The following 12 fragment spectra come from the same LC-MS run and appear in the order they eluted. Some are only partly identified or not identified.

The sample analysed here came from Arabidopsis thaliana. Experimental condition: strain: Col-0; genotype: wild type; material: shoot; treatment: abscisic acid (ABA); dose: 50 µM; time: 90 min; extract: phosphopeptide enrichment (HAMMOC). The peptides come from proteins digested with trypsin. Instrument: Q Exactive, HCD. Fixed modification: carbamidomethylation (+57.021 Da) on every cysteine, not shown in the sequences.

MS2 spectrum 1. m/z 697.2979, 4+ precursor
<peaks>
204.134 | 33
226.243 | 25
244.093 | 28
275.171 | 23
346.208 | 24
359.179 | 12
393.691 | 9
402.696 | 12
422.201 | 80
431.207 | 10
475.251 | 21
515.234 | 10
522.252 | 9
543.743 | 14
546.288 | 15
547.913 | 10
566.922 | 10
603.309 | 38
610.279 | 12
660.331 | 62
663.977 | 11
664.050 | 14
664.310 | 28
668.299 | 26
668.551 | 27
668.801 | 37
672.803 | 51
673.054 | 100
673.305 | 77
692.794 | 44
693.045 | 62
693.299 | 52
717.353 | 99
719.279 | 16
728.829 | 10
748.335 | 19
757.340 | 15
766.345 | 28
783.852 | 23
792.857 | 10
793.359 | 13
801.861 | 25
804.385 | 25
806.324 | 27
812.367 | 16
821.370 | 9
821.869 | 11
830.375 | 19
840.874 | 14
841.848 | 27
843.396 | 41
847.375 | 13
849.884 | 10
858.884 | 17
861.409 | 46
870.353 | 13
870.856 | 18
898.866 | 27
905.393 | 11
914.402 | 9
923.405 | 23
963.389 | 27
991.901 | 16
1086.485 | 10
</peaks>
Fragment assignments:
204.134,y2
275.171,y3
346.208,y4
475.251,y5
546.288,y6
603.309,y7
660.331,y8
717.353,y9
359.179,y9(2+)
804.385,y10
402.696,y10(2+)
861.409,y11
431.207,y11(2+)
719.279,b7
847.375,b8
522.252,b10(2+)
806.324,b16(2+)
841.848,b17(2+)
870.353,b18(2+)
898.866,b19(2+)
963.389,b20(2+)
991.901,b21(2+)
393.691,y10-H2O(2+)
843.396,y11-H2O
422.201,y11-H2O(2+)
515.234,y13-H2O(2+)
1086.485,y14-H2O
543.743,y14-H2O(2+)
728.829,b15-H3PO4(2+)
757.340,b16-H3PO4(2+)
792.857,b17-H3PO4(2+)
821.370,b18-H3PO4(2+)
849.884,b19-H3PO4(2+)
914.402,b20-H3PO4(2+)
672.803,parent-H3PO4(4+)
692.794,parent-H2O(4+)
693.045,parent-NH3(4+)
244.093,internal-GGE
673.054,parent-H3PO4(4+) 13C
673.305,parent-H3PO4(4+) 13C2
693.299,parent-NH3(4+) 13C
793.359,b17-H3PO4(2+) 13C
821.869,b18-H3PO4(2+) 13C
870.856,b18(2+) 13C
Candidate: KGSCGNDKPVGES(+79.97)SAGAGGEGSGGGAEAAGK (prob. 60%) or KGSCGNDKPVGESS(+79.97)AGAGGEGSGGGAEAAGK (prob. 40%)

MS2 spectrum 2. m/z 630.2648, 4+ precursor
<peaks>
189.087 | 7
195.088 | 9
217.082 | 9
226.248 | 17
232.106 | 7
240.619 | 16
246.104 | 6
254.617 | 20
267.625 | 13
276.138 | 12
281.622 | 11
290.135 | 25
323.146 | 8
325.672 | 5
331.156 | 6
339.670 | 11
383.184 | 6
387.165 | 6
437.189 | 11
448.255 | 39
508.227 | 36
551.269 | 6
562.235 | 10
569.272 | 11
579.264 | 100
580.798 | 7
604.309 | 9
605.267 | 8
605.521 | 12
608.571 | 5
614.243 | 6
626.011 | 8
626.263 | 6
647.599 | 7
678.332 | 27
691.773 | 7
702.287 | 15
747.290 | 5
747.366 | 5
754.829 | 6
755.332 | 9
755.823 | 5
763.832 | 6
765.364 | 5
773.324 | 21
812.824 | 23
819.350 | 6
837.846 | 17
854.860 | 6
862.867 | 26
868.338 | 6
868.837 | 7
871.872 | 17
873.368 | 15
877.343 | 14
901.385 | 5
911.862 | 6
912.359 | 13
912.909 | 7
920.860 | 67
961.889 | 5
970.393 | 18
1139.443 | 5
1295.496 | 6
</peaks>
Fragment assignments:
448.255,y4
702.287,y6
773.324,y7
387.165,y7(2+)
901.385,y9
691.773,y13(2+)
812.824,y15(2+)
877.343,y16(2+)
920.860,y17(2+)
614.243,y17(3+)
970.393,y18(2+)
195.088,b2
323.146,b3
437.189,b4
508.227,b5
254.617,b5(2+)
579.264,b6
290.135,b6(2+)
678.332,b7
339.670,b7(2+)
765.364,b8
383.184,b8(2+)
837.846,b16(2+)
873.368,b17(2+)
604.309,y6-H3PO4
747.290,y14-NH3(2+)
763.832,y15-H3PO4(2+)
868.338,y16-H2O(2+)
868.837,y16-NH3(2+)
871.872,y17-H3PO4(2+)
911.862,y17-H2O(2+)
961.889,y18-NH3(2+)
246.104,b5-NH3(2+)
562.235,b6-NH3
281.622,b6-NH3(2+)
331.156,b7-NH3(2+)
551.269,a6
626.011,parent-NH3(4+)
189.087,internal-SE-CO
217.082,internal-SE
626.263,parent-NH3(4+) 13C
Candidate: GHQNAAVSENQNHDDGAASS(+79.97)PGFK (prob. 85%) or GHQNAAVSENQNHDDGAAS(+79.97)SPGFK (prob. 10%)
Theoretical neutral mass: 2517.0306 Da
Cleavages seen: 14 of 23

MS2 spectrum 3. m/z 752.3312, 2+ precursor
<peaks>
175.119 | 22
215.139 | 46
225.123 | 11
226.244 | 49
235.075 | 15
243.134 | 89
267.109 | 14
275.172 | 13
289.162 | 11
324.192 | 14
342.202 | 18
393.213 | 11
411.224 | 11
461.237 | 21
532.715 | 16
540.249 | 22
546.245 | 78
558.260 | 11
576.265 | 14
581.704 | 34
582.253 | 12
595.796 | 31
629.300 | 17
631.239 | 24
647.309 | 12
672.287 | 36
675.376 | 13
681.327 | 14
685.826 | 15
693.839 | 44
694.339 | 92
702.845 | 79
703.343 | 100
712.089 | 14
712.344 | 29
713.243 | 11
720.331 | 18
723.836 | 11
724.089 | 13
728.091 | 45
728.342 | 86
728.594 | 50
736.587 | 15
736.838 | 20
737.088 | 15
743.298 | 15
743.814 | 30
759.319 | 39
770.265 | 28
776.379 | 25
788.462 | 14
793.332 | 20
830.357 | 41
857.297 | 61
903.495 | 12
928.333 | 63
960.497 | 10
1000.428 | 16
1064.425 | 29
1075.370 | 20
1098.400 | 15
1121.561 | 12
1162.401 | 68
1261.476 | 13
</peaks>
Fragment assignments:
175.119,y1
675.376,y6
788.462,y7
903.495,y8
1121.561,y10
595.796,y11-H3PO4(2+)
703.343,parent-H3PO4(2+)
720.331,parent-CH4SO(2+)
743.814,parent-NH3(2+)
Candidate: NTS(+79.97)M(+15.99)ADLGSEVKR (prob. 80%) or NT(+79.97)SM(+15.99)ADLGSEVKR (prob. 10%)

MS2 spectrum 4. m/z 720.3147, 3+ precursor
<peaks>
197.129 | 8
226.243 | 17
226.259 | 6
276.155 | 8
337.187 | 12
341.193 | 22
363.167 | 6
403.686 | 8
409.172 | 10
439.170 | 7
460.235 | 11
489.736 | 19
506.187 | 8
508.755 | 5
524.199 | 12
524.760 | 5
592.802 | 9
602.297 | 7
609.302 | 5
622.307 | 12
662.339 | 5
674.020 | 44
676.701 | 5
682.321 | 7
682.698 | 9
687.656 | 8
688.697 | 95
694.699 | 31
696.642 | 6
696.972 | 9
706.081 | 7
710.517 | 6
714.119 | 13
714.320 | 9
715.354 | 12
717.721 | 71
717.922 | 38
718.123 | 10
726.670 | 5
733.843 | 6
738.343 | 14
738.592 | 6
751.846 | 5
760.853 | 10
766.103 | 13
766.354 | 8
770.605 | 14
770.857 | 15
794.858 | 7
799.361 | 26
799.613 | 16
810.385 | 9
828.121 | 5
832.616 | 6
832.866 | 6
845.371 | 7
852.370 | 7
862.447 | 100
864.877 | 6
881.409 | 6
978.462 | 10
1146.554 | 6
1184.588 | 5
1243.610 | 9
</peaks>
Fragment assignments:
696.642,y20(3+)
687.656,parent-H3PO4(3+)
714.320,parent-H2O(3+)
696.972,y20(3+) 13C
Candidate: APM(+15.99)GSSSSSTLTEHNS(+79.97)LTGAK (prob. 25%) or APM(+15.99)GSSSSSTLTEHNSLT(+79.97)GAK (prob. 5%) or APM(+15.99)GSSSSSTLT(+79.97)EHNSLTGAK (prob. 5%) or APM(+15.99)GS(+79.97)SSSSTLTEHNSLTGAK (prob. 5%) or other (prob. 60%)

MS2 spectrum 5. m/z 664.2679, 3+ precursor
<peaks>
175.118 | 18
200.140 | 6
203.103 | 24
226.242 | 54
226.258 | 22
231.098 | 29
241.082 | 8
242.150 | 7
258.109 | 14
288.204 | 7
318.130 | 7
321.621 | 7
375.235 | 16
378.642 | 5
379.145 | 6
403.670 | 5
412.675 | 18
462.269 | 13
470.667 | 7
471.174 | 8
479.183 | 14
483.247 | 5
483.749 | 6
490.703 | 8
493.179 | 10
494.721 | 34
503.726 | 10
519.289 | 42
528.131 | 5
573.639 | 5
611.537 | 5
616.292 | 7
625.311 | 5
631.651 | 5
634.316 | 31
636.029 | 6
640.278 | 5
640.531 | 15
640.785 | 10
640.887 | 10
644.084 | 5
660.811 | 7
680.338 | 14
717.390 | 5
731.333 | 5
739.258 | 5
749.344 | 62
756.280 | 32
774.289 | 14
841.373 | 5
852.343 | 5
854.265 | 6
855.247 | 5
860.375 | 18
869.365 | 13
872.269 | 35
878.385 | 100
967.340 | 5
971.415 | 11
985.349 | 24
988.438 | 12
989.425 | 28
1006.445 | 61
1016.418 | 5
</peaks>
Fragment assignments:
175.118,y1
288.204,y2
375.235,y3
462.269,y4
519.289,y5
634.316,y6
749.344,y7
878.385,y8
1006.445,y9
503.726,y9(2+)
231.098,b2
318.130,b3
872.269,b8
985.349,b9
731.333,y7-H2O
860.375,y8-H2O
988.438,y9-H2O
989.425,y9-NH3
494.721,y9-H2O(2+)
774.289,b8-H3PO4
854.265,b8-H2O
855.247,b8-NH3
967.340,b9-H2O
203.103,a2
242.150,internal-IQ
258.109,internal-QE
Candidate: TESSS(+79.97)ADNIQEDDGSSLR (prob. 50%) or TESS(+79.97)SADNIQEDDGSSLR (prob. 45%)

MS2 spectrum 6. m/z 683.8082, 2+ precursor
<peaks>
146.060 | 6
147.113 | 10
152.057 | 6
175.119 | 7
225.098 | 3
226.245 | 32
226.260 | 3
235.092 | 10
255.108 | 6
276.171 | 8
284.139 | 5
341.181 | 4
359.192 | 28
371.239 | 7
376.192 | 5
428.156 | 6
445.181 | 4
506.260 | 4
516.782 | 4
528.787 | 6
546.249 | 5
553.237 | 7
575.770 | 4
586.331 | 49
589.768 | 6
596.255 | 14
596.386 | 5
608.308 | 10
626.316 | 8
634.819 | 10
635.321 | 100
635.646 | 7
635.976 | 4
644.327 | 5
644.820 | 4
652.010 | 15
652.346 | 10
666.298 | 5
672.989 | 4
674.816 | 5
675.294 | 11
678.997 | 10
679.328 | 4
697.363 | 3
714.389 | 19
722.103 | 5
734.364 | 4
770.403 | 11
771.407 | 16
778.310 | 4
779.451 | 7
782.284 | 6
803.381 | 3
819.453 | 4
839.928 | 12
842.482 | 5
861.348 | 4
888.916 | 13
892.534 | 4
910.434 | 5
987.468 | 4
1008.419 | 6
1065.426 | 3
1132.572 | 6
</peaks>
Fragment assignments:
147.113,y1
359.192,y3
506.260,y4
546.249,y9(2+)
589.768,y10(2+)
861.348,b8
1008.419,b9
553.237,b10(2+)
341.181,y3-H2O
770.403,y7-NH3
910.434,b9-H3PO4
634.819,parent-H3PO4(2+)
675.294,parent-NH3(2+)
Candidate: TSSHS(+79.97)APLFPDK (prob. 95%)
Theoretical neutral mass: 1365.5966 Da
Cleavages seen: 6 of 11
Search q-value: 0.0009

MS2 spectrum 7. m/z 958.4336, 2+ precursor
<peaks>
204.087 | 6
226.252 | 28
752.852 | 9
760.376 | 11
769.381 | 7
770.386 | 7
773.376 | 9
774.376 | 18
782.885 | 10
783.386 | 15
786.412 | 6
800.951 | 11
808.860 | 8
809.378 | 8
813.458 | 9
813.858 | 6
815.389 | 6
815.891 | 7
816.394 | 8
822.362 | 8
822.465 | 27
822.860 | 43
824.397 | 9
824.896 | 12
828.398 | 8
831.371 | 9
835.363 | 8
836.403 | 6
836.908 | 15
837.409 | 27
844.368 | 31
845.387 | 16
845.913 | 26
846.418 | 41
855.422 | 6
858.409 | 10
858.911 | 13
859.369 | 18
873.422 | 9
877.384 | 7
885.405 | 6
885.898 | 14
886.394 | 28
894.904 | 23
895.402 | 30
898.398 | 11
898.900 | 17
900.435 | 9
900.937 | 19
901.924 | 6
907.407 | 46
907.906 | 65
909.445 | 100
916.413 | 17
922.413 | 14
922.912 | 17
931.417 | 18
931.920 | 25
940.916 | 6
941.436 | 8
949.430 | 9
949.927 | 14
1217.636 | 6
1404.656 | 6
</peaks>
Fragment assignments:
922.912,y16(2+)
1404.656,b13
786.412,y7-H3PO4
1217.636,y11-H3PO4
836.403,b16-H3PO4(2+)
909.445,parent-H3PO4(2+)
949.430,parent-H2O(2+)
949.927,parent-NH3(2+)
Candidate: AEGQNTGNFLTDRPST(+79.97)K (prob. 50%) or AEGQNTGNFLTDRPS(+79.97)TK (prob. 30%) or AEGQNTGNFITDRPS(+79.97)TK (prob. 5%)

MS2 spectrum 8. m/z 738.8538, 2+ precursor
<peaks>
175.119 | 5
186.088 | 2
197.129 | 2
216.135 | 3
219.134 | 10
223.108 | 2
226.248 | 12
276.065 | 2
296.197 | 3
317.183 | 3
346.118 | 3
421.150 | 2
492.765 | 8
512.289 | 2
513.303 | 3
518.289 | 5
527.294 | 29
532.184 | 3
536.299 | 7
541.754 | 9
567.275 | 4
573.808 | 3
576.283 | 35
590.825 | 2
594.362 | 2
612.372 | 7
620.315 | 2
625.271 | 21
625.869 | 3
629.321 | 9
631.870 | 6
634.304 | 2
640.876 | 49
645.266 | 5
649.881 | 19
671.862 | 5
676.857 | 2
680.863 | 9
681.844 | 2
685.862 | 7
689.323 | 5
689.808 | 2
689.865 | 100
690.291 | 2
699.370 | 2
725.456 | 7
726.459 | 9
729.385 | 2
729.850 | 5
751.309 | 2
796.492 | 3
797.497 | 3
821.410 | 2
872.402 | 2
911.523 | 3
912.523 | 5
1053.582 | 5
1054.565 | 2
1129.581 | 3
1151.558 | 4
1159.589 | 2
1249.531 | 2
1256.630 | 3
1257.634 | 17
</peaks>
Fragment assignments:
175.119,y1
1249.531,y10
625.271,y10(2+)
612.372,b6
1151.558,y10-H3PO4
576.283,y10-H3PO4(2+)
594.362,b6-H2O
689.865,parent-H3PO4(2+)
729.850,parent-H2O(2+)
Candidate: KVPSLSS(+79.97)LS(+79.97)SRR (prob. 25%) or KVPSLSS(+79.97)LSS(+79.97)RR (prob. 25%) or KVPSLSSLS(+79.97)S(+79.97)RR (prob. 15%) or KVPS(+79.97)LSSLS(+79.97)SRR (prob. 5%) or other (prob. 30%)
Likely also present: TSKPVVIADCGQIS, charge 2, m/z 737.88; its peaks: y2 219.134, b3 317.183, b5 513.303, b7 725.456, b8 796.492, b9 911.523, b12 1256.630

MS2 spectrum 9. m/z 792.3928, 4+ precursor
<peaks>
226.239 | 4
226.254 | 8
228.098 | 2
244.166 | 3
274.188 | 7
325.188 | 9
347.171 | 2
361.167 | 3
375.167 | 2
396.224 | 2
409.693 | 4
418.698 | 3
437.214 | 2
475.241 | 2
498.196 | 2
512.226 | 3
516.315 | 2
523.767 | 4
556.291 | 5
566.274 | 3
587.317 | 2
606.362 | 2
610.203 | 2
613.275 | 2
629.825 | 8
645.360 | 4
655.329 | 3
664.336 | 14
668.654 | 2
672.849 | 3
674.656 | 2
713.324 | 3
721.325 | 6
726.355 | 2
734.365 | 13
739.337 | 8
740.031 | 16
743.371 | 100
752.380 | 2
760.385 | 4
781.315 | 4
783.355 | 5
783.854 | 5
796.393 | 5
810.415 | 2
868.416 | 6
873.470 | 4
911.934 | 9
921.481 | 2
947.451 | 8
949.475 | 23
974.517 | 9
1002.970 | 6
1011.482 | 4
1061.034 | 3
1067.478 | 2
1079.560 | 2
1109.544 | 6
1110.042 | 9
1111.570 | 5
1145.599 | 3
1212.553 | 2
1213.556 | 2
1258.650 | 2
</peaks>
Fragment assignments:
244.166,y2
498.196,y4
781.315,y7
1067.478,y10
796.393,y15(2+)
868.416,y17(2+)
911.934,y18(2+)
947.451,y19(2+)
1011.482,y20(2+)
674.656,y20(3+)
1109.544,y22(2+)
740.031,y22(3+)
437.214,b4
739.337,b8
418.698,b9(2+)
949.475,b10
475.241,b10(2+)
523.767,b11(2+)
1145.599,b12
672.849,b14(2+)
1002.970,y20-NH3(2+)
721.325,b8-H2O
361.167,b8-H2O(2+)
409.693,b9-H2O(2+)
664.336,b14-NH3(2+)
921.481,a10
325.188,internal-PVQ
396.224,internal-PVQA
606.362,internal-PLPVQA
1110.042,y22(2+) 13C
Candidate: HDAIASGSPLPVQASGSPLSVQASKPADSS(+79.97)PK (prob. 70%) or HDAIASGSPLPVQASGSPLSVQASKPADS(+79.97)SPK (prob. 20%)

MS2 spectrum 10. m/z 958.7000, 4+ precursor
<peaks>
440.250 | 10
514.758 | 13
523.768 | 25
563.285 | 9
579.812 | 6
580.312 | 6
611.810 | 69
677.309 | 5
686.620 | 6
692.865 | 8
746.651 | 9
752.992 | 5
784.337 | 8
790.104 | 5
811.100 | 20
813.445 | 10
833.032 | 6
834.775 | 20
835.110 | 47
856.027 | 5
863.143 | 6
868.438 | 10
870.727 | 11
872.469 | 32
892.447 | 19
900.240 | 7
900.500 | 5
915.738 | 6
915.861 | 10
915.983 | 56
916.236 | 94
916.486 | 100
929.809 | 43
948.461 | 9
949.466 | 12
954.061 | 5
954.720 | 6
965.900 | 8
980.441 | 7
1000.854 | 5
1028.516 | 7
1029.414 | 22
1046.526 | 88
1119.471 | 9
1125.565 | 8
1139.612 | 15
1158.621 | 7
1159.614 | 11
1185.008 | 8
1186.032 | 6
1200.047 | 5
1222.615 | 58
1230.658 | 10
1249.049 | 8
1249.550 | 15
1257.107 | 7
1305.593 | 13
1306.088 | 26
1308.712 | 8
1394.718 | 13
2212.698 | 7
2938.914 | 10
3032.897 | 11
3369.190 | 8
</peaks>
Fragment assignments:
1028.516,y9
514.758,y9(2+)
1125.565,y10
563.285,y10(2+)
1222.615,y11
611.810,y11(2+)
915.861,b17(2+)
1029.414,b19(2+)
686.620,b19(3+)
1185.008,b22(2+)
1249.049,b23(2+)
833.032,b23(3+)
1305.593,b24(2+)
870.727,b24(3+)
1158.621,y11-CH4SO
579.812,y11-CH4SO(2+)
980.441,b19-H3PO4(2+)
1119.471,b21-H2O(2+)
1200.047,b23-H3PO4(2+)
440.250,internal-QPTL
580.312,y11-CH4SO(2+) 13C
1249.550,b23(2+) 13C
1306.088,b24(2+) 13C
Candidate: HSDFGHSIHM(+15.99)GMAS(+79.97)PAAVQPTLQLPPPPSEQPM(+15.99)VK (prob. 30%) or HS(+79.97)DFGHSIHMGM(+15.99)ASPAAVQPTLQLPPPPSEQPM(+15.99)VK (prob. 10%) or HS(+79.97)DFGHSIHM(+15.99)GMASPAAVQPTLQLPPPPSEQPM(+15.99)VK (prob. 10%) or HSDFGHS(+79.97)IHM(+15.99)GMASPAAVQPTLQLPPPPSEQPM(+15.99)VK (prob. 5%) or other (prob. 45%)

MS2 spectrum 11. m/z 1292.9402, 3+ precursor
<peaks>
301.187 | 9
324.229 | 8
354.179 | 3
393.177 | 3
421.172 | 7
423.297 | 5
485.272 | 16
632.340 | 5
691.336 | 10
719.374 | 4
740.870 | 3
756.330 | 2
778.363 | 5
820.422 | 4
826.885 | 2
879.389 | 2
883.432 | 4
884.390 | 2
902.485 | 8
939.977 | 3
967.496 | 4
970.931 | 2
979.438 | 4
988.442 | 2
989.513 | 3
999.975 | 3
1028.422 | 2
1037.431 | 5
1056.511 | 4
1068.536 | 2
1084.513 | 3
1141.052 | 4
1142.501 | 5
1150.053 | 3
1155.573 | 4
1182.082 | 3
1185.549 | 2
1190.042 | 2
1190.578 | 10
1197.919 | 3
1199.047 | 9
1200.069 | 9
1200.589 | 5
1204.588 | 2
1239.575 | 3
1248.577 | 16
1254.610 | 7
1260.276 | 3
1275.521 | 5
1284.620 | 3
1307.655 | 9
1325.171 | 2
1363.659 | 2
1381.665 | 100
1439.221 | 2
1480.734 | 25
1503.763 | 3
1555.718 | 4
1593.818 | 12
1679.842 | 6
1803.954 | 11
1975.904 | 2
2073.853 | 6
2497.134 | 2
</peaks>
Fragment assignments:
301.187,y3
485.272,y5
632.340,y6
719.374,y7
820.422,y8
967.496,y9
1068.536,y10
1155.573,y11
1284.620,y12
1381.665,y13
691.336,y13(2+)
1480.734,y14
740.870,y14(2+)
1593.818,y15
1803.954,y17
902.485,y17(2+)
1439.221,y26(2+)
1679.842,y30(2+)
2073.853,b17
1037.431,b17(2+)
1142.501,b19(2+)
1199.047,b20(2+)
1248.577,b21(2+)
1363.659,y13-H2O
421.172,b4-H3PO4
988.442,b17-H3PO4(2+)
1028.422,b17-H2O(2+)
1150.053,b20-H3PO4(2+)
1190.042,b20-H2O(2+)
1239.575,b21-H2O(2+)
1260.276,parent-H3PO4(3+)
324.229,internal-PII
354.179,internal-PQQ
423.297,internal-PIIV
Candidate: TS(+79.97)SYPQQQTQLQHYSSEPIIVPESTFTSFPSPGK (prob. 35%) or TSS(+79.97)YPQQQTQLQHYSSEPIIVPESTFTSFPSPGK (prob. 35%) or T(+79.97)SSYPQQQTQLQHYSSEPIIVPESTFTSFPSPGK (prob. 20%)

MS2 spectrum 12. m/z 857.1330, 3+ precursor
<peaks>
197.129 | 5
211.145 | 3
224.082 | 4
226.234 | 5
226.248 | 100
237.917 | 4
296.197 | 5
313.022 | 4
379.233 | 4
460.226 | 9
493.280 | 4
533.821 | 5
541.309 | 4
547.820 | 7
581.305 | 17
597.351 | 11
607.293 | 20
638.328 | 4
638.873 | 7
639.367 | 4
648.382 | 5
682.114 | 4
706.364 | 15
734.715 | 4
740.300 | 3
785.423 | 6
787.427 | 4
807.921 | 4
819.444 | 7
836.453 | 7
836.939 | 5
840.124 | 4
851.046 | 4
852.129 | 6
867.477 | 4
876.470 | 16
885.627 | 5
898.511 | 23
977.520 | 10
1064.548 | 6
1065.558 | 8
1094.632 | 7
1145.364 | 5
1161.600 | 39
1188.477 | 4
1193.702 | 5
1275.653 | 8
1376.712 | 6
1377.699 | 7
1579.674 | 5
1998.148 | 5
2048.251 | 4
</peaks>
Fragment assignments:
460.226,y4
607.293,y5
706.364,y6
819.444,y7
876.470,y8
977.520,y9
1064.548,y10
1161.600,y11
581.305,y11(2+)
1275.653,y12
638.328,y12(2+)
1376.712,y13
836.453,y16(2+)
211.145,b2
785.423,b7
898.511,b8
1094.632,b10
547.820,b10(2+)
1193.702,b11
597.351,b11(2+)
638.873,b12-H2O(2+)
639.367,b12-NH3(2+)
197.129,internal-PV
296.197,internal-PVV
1065.558,y10 13C
Candidate: LPDMKSLIPVVTNPSTGLVFGNNR (prob. 99%)
Theoretical neutral mass: 2568.3734 Da
Cleavages seen: 14 of 23
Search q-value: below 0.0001